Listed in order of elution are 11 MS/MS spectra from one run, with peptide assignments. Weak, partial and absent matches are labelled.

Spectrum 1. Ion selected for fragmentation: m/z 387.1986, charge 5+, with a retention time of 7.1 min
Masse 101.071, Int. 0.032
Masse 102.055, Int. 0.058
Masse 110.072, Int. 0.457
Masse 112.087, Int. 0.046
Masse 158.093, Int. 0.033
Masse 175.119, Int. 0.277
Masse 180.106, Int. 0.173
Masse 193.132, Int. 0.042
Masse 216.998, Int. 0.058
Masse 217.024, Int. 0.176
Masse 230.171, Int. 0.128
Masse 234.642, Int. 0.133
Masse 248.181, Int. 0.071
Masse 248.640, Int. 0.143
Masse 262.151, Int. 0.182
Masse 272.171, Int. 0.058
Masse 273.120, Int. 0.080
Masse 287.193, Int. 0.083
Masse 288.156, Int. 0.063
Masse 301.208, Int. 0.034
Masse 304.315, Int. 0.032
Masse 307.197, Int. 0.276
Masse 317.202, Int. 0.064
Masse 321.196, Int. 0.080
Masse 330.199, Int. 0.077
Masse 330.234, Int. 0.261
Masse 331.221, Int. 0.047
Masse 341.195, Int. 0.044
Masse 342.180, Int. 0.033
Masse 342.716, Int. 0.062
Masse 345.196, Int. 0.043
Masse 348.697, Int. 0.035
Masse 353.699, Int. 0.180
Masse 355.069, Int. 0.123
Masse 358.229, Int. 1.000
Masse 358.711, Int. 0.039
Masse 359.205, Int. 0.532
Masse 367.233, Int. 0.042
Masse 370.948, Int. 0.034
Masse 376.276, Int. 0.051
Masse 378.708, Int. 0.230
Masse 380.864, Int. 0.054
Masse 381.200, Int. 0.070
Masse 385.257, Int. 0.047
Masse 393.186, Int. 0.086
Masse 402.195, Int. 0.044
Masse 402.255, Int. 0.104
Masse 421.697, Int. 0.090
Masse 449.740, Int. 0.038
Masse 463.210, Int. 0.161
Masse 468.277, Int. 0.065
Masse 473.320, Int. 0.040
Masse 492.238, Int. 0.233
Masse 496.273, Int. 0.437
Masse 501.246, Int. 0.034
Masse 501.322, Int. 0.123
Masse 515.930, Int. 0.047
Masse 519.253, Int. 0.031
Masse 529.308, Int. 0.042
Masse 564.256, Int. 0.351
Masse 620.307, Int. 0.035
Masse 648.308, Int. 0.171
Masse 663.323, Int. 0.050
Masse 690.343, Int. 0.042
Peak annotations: y1 +R (175.12), y2 +S (262.15), y3 +P (359.21), y3^2 (180.11), b1 +(+229.16)-D (345.20), b4 +SSE (648.31), b5^2 +H (393.19), b6^2 +G (421.70), b13^3 (492.24), y1-NH3 (158.09), y3-H2O (341.20), y3-NH3 (342.18), a1 (317.20), a4 (620.31), Imm-E (102.06), Imm-H (110.07), Imm-R-NH3 (112.09), intact tag (230.17)
Candidates, best first:
1. (+229.16)-DSSEHGAGGHRPGVPSR, 95%
Precursor mass error: +0.3 ppm
Cleavages seen: 8 of 16

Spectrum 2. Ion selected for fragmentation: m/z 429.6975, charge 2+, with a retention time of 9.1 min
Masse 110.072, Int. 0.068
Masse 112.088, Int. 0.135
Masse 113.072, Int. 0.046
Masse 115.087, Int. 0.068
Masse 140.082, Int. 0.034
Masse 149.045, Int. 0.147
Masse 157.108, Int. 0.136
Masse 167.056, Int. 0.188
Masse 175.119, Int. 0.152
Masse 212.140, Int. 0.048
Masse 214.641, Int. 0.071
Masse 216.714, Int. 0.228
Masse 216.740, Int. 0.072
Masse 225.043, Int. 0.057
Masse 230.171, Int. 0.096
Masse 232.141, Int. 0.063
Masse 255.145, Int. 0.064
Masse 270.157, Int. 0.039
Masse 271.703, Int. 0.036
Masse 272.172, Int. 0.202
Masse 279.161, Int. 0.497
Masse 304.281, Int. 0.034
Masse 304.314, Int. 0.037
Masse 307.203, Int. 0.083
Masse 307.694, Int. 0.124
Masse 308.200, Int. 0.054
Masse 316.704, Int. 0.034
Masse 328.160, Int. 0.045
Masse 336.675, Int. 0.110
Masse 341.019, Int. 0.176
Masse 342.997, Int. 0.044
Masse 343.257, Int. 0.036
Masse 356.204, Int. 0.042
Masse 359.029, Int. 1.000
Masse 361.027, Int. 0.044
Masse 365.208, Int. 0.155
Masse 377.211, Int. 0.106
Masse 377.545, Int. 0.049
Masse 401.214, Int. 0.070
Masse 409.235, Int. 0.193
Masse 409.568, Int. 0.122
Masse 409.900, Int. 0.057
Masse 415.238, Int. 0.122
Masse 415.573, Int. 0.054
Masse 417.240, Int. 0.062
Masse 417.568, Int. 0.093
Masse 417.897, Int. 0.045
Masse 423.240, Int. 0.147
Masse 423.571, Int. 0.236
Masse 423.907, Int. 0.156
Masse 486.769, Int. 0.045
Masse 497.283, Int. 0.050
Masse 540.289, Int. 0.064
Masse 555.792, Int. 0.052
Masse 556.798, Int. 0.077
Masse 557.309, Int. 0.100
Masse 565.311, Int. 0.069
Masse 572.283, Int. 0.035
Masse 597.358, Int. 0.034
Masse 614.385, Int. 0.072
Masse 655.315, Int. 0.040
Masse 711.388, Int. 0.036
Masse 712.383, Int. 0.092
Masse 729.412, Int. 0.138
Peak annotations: no assignments
Candidates, best first: no confident match

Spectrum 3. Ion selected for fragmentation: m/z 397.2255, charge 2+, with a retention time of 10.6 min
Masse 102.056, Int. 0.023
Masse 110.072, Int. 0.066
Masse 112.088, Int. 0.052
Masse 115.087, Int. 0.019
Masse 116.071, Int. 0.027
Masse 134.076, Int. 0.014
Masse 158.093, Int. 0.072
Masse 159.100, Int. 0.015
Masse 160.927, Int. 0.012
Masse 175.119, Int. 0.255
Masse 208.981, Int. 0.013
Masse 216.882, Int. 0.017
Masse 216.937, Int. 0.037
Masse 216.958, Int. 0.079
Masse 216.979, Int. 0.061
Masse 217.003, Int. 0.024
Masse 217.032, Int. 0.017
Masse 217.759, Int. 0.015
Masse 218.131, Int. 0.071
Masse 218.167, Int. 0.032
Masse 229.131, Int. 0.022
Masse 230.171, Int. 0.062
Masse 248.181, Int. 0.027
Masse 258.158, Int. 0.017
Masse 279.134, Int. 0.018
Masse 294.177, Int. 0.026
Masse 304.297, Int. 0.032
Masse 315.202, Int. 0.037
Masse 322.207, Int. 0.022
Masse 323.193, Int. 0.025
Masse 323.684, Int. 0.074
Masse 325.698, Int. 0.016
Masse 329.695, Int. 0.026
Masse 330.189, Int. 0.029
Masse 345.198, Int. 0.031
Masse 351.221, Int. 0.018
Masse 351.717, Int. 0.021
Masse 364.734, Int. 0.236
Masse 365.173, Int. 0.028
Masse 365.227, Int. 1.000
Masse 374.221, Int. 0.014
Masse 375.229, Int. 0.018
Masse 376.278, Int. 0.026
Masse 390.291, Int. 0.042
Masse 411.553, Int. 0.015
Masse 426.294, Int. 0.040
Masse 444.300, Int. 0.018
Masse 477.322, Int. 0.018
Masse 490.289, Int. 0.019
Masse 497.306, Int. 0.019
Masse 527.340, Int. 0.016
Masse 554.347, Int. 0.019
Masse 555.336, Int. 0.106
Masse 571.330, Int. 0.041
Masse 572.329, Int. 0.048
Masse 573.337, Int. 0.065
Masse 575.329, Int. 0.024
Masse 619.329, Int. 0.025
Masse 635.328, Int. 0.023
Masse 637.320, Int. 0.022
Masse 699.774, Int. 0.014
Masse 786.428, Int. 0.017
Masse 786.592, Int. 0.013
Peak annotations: no assignments
Candidates, best first: not identified

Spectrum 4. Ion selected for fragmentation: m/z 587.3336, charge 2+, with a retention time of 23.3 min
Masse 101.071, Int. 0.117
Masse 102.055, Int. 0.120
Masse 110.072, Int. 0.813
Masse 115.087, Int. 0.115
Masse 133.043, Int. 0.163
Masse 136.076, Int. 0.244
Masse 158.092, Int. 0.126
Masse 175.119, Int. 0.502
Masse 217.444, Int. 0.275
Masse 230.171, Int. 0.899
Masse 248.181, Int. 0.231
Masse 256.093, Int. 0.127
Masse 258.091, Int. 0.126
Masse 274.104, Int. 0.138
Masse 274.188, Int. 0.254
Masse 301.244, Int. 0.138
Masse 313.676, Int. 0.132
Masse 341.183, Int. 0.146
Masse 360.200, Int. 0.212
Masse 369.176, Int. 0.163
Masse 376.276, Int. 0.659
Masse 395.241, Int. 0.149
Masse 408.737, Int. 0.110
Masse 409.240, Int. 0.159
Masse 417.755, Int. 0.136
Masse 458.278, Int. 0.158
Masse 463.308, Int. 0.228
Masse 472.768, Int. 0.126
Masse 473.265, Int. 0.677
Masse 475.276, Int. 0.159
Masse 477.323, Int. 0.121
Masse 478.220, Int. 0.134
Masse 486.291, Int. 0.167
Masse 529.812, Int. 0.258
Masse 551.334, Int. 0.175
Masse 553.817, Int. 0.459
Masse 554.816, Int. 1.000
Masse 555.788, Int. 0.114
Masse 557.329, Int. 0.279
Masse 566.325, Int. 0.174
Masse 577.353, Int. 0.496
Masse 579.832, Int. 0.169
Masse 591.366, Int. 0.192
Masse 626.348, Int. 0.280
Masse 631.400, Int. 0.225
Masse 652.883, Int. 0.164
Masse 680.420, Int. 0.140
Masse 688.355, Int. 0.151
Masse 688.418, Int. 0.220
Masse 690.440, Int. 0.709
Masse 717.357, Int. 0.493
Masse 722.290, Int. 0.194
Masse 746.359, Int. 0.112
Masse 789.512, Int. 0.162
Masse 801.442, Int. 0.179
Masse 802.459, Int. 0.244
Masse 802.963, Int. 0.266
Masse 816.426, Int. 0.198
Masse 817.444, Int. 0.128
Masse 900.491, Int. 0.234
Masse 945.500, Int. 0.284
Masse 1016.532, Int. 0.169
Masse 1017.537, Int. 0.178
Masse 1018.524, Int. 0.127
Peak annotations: no assignments
Candidates, best first: none found

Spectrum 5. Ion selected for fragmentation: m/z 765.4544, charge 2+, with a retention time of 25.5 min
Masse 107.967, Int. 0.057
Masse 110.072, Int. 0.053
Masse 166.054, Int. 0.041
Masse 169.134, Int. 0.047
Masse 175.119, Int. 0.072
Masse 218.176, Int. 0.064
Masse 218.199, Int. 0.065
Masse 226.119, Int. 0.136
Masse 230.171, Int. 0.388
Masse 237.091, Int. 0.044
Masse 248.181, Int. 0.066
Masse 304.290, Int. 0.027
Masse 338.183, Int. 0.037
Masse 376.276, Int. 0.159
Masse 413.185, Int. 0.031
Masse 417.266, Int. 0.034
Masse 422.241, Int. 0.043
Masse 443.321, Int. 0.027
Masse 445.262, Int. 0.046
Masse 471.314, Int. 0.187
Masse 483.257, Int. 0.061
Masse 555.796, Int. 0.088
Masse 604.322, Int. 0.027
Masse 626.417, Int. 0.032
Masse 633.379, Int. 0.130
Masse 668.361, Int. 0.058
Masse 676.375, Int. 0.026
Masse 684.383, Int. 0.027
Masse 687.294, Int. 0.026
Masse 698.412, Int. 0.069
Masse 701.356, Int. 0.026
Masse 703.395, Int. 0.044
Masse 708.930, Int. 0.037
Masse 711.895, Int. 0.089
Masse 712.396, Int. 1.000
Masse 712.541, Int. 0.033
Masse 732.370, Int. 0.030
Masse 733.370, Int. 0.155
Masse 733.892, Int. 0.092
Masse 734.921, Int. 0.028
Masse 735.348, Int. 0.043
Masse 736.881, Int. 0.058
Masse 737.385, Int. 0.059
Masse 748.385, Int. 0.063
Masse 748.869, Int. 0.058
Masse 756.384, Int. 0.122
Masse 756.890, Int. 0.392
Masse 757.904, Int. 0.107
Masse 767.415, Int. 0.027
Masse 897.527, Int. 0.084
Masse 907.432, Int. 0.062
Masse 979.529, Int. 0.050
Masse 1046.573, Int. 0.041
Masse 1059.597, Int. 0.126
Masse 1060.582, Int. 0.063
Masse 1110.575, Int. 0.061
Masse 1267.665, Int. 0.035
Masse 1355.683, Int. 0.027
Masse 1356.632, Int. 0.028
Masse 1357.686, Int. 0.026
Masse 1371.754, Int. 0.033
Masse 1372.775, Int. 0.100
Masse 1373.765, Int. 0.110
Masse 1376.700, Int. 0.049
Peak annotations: y1 +K(+229.16) (376.28), y3 +QE (633.38), y7 (1059.60), y8^2 +K(+229.16) (708.93), b2 +(+42.01)-AK(+229.16) (471.31), b6 (897.53), a2 (443.32), intact tag (230.17)
Candidates, best first:
1. (+42.01)-AK(+229.16)PLTDQEK(+229.16), 35%
2. something else, 65%

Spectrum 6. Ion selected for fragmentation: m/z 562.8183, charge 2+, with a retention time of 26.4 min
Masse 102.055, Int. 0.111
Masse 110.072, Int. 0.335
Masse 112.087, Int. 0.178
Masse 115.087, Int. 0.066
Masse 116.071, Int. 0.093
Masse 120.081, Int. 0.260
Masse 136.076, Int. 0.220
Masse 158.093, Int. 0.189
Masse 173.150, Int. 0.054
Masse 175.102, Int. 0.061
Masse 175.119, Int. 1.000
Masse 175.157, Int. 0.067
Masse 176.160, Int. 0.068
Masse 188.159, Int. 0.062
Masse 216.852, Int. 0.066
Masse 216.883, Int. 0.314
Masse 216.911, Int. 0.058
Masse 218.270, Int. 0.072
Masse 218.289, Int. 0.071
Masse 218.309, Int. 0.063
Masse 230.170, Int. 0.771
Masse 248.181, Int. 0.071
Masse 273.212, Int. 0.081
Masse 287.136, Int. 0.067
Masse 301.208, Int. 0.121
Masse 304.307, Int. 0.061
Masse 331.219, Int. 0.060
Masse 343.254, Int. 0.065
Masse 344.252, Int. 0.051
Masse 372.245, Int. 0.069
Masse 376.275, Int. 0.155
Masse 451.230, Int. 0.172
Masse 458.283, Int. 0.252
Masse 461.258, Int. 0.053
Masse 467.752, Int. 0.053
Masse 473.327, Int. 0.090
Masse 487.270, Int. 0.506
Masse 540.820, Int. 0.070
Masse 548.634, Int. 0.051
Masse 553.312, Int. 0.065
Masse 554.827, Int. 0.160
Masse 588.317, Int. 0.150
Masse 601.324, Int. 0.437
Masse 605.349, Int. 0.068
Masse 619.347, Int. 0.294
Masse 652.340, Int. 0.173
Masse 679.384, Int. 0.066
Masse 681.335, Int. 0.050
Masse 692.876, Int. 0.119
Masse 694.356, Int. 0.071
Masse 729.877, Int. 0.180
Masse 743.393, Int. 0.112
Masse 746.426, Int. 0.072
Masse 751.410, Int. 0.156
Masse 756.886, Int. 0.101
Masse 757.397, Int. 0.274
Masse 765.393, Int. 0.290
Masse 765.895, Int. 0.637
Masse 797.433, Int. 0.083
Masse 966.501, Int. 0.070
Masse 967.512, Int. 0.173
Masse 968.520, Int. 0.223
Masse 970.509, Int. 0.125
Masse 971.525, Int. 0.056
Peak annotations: no assignments
Candidates, best first: no reliable match

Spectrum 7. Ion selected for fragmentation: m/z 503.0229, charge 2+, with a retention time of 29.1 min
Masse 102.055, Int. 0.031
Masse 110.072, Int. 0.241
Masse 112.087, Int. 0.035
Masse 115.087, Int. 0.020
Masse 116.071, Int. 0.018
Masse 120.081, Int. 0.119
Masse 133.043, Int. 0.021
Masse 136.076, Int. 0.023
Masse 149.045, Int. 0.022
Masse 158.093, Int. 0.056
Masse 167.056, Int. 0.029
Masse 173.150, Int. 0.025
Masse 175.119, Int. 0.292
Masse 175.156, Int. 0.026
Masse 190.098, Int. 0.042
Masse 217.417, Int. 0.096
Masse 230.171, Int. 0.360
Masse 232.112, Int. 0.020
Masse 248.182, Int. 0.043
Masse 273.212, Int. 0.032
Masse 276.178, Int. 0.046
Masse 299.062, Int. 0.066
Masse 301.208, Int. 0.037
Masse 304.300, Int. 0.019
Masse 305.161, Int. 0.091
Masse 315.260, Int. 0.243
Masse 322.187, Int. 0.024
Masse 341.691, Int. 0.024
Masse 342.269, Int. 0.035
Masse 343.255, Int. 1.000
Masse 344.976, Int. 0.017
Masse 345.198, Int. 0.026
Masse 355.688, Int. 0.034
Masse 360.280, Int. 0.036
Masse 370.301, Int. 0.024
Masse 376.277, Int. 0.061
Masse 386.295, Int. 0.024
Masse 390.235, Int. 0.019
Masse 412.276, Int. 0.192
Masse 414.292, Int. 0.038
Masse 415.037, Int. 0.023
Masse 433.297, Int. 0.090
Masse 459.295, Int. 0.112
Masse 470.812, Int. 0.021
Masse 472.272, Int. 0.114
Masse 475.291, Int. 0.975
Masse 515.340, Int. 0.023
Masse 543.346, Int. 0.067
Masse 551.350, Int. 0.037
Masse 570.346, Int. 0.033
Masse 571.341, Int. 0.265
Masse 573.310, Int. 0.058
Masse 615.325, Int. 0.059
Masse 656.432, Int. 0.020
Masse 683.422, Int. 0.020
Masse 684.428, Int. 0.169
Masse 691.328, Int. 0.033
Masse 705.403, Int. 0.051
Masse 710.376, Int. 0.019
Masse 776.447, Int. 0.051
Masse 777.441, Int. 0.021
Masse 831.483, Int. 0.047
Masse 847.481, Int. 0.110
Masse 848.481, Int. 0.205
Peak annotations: no assignments
Candidates, best first: none found

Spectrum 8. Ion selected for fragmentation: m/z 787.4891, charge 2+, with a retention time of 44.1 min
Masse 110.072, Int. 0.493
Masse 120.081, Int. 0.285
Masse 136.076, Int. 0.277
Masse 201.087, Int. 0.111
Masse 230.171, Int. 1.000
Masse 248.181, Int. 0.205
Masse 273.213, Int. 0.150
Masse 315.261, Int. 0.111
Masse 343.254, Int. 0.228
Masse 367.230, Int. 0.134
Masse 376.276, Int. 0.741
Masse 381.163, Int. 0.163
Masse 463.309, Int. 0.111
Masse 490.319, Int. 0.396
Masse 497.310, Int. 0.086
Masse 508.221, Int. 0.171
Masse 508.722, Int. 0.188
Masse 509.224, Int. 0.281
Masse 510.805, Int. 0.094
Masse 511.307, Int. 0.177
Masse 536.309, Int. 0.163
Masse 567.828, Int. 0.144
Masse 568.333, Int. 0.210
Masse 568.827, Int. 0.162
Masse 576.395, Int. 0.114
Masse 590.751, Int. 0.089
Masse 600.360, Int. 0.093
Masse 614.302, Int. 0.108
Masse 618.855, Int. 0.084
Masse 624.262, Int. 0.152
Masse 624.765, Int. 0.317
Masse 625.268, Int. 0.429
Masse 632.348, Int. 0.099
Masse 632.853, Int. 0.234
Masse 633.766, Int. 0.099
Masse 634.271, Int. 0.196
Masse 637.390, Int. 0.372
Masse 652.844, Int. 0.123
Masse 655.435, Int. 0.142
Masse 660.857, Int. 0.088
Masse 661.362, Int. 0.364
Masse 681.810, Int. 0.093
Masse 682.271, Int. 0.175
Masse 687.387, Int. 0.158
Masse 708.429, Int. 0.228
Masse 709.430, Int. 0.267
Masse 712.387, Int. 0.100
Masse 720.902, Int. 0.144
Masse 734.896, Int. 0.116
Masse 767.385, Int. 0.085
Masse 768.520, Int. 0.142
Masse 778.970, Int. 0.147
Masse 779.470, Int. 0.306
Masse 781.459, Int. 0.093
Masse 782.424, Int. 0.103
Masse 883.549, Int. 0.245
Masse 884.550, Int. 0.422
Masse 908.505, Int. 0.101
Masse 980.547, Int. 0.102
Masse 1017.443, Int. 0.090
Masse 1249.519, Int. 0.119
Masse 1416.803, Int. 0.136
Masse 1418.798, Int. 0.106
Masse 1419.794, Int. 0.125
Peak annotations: y1 +K(+229.16) (376.28), y2 +S (463.31), y3 +L (576.40), b1 +(+229.16)-L (343.25), a1 (315.26), prec-NH3^2 (778.97), intact tag (230.17)
Candidates, best first:
1. (+229.16)-LNLNNTVLSK(+229.16), 35%
2. something else, 65%

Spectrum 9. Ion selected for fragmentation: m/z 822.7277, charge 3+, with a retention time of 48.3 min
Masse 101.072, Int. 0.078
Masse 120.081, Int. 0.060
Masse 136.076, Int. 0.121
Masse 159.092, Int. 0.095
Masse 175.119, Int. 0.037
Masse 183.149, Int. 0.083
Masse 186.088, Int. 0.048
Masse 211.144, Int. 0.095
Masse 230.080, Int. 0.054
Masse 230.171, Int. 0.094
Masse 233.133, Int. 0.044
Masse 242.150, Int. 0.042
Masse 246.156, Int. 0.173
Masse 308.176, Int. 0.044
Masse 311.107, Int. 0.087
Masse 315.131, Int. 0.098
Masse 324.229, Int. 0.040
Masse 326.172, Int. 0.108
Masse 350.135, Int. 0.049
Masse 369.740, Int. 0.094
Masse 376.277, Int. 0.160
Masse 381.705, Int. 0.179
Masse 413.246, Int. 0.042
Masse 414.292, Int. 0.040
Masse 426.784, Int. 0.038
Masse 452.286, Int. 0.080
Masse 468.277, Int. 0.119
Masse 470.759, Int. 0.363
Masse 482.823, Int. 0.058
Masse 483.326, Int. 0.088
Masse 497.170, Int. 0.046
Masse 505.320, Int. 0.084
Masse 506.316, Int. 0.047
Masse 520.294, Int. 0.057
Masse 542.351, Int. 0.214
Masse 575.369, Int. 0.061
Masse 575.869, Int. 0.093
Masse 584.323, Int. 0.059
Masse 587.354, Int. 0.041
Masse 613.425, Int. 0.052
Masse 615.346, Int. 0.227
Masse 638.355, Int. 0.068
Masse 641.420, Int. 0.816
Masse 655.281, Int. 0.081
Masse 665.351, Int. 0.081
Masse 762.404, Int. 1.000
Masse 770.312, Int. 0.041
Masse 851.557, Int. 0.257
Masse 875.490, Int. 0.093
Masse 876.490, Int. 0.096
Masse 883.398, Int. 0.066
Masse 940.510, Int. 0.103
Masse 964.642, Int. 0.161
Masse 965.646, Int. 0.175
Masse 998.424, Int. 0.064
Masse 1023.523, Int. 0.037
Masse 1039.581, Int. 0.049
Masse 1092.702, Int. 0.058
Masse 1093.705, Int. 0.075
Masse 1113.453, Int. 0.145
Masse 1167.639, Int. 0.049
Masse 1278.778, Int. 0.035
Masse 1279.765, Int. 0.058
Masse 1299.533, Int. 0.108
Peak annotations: no assignments
Candidates, best first: no confident match
Some peaks fit a peptide that may have been co-isolated: (+229.16)-AIGAVPLIQGEYM(+15.99)IPC(+57.02)EK(+229.16) (3+, m/z 821.79): y1 (376.28), b2 (414.29), y2 (505.32), b4 (542.35), b5 (641.42), y3 (665.35), y4 (762.40), b7 (851.56), y5 (875.49), b8 (964.64), b9 (1092.70)

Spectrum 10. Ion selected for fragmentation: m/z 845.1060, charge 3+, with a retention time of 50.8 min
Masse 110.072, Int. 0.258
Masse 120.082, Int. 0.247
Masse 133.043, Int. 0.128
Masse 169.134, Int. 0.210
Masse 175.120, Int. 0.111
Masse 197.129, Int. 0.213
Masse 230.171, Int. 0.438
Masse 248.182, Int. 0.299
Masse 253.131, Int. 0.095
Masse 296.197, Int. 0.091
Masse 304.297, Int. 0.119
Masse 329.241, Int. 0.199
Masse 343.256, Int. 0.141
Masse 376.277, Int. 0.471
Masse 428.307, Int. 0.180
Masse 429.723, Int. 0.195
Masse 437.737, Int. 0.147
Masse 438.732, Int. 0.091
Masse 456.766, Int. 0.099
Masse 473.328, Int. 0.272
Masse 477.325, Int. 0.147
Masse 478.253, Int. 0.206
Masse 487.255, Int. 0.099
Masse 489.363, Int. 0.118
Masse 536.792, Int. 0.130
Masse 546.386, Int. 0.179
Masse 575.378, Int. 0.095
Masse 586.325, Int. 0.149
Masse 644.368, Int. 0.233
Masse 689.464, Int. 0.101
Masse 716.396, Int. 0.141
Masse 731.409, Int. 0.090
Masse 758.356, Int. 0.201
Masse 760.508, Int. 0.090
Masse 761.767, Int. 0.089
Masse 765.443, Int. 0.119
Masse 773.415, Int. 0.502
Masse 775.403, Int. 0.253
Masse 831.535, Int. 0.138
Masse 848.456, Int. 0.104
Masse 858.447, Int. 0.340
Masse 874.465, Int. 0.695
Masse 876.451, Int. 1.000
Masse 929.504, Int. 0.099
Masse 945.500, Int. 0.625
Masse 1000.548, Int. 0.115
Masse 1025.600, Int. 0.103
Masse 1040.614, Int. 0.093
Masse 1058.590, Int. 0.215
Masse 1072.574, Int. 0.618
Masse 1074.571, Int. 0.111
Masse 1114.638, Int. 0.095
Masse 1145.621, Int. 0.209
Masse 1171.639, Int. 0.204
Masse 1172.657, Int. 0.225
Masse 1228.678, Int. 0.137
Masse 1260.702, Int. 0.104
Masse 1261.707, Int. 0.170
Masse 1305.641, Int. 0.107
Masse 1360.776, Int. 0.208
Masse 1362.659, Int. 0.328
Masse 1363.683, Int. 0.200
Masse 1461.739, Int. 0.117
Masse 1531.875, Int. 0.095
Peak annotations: no assignments
Candidates, best first: no peptide assigned

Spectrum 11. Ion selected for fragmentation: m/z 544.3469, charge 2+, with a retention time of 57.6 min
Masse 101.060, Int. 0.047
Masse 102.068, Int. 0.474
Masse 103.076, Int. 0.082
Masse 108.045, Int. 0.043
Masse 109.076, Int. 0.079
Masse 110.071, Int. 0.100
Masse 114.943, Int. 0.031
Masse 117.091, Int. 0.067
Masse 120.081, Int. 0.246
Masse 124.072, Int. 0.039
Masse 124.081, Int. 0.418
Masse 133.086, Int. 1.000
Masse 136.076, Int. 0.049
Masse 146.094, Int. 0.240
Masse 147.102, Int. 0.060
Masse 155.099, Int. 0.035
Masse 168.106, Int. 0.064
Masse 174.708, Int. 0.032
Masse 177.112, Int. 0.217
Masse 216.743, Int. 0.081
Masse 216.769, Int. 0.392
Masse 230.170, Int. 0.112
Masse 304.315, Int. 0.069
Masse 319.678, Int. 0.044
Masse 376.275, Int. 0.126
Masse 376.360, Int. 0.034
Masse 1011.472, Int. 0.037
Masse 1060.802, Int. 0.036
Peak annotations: no assignments
Candidates, best first: no reliable match

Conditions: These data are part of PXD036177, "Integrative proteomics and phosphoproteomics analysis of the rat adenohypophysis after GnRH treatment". In terms of species, the sample is from Rattus norvegicus. Conditions of this sample: material: adenohypophysis; multiplexed conditions: negative control and GnRH (gonadorelin) treated. The protease used was trypsin. Instrument: Q Exactive HF, HCD.